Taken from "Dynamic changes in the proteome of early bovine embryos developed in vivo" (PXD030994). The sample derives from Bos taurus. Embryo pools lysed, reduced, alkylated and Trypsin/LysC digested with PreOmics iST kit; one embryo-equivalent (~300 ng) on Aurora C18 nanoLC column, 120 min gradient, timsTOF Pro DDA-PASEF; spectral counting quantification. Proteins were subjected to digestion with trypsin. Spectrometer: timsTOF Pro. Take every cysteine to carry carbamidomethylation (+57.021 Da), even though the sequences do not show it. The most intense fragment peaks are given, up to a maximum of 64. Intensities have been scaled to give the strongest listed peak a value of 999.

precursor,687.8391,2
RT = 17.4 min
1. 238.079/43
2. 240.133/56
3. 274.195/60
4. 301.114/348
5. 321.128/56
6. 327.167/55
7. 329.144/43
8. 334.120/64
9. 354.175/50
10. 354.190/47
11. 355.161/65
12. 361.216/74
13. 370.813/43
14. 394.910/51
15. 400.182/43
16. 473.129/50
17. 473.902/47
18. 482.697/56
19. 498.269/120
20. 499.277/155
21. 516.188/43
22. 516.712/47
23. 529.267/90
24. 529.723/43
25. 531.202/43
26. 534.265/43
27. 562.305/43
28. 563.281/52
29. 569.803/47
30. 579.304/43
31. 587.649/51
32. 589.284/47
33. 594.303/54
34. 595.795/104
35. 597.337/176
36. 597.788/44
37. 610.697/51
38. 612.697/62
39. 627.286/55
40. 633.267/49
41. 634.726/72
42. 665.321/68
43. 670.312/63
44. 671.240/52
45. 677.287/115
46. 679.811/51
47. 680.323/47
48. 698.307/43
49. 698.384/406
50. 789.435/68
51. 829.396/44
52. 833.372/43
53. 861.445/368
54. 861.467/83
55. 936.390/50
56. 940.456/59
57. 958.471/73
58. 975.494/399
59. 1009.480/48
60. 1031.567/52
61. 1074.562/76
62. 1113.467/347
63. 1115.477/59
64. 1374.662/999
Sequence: ANDVNYTVHSVR (99%)
PTMs: none | Chemical formula: C58H91N19O20 | Share of listed intensity explained: 48% | Bonds covered: 7 of 11 | Protein: Tripeptidyl-peptidase 2 (TPP2, A5PK39) | Position in protein: 468-479 | Residues the ladder does not order: A1-D3, S10-R12
Peak identities: 361.216 y3, 498.269 y4, 597.337 y5, 698.384 y6, 861.467 y7, 975.494 y8, 1074.562 y9, 301.114 b3, 400.182 b4, 677.287 b6, 958.471 y8-NH3, 529.267 y9-NH3++, 1374.662 p, 329.144 int. NDV